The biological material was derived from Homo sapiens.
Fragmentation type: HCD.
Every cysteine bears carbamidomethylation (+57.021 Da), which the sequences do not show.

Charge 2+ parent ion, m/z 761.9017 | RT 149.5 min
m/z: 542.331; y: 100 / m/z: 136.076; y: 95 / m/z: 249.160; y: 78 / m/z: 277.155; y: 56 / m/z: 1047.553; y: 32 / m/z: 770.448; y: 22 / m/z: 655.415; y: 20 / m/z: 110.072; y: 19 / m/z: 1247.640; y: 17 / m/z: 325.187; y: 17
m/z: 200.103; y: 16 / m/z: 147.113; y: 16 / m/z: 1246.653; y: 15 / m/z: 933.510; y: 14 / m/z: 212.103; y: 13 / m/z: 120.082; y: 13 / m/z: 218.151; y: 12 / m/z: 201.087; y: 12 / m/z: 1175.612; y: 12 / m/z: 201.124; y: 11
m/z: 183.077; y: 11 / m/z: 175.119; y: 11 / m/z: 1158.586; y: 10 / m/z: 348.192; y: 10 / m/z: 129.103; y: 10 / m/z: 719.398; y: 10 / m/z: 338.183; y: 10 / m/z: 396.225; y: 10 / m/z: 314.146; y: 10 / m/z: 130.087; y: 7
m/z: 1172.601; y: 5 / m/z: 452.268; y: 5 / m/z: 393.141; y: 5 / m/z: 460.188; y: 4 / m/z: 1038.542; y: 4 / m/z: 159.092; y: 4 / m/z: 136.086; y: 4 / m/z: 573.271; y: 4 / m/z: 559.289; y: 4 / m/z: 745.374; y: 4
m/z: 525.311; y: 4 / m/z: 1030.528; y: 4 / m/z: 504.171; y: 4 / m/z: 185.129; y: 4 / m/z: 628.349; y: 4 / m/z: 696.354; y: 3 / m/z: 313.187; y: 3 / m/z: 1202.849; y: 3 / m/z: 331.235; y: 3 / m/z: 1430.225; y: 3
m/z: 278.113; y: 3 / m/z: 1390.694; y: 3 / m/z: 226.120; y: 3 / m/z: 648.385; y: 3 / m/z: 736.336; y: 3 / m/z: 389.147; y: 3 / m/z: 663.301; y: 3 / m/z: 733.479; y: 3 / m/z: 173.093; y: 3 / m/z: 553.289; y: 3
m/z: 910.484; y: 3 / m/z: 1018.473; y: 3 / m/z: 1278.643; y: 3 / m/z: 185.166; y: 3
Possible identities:
1. YLAQNYDIPNLAK: 99%
Mods: none; Formula: C70H107N17O21; Explained intensity: 77%; Bonds covered: 10 of 12; Protein: Short transmembrane mitochondrial protein 1 (STMP1, E0CX11); Residues: 17-29; Organism: Homo sapiens; Precursor neutral mass: 1521.789 Da
Interpreted peaks:
y1-H2O+	129.10
y1-NH3+	130.09
Y immonium	136.08
y1+	147.11
internal LA	185.13
internal AQ	200.10
y2-NH3+	201.12
internal PN	212.10
y2+	218.15
a2+	249.16
b2+	277.16
internal NY	278.11
internal LAQ	313.19
internal AQN	314.15
internal IPN	325.19
y3+	331.24
b3+	348.19
internal NYD	393.14
internal PNLA	396.23
y5-NH3+	525.31
y5+	542.33
b5-NH3+	573.27
y6+	655.42
b6-NH3+	736.34
y7+	770.45
y8+	933.51
y9-NH3+	1030.53
y9+	1047.55
y10-NH3+	1158.59
y10+	1175.61
y11+	1246.65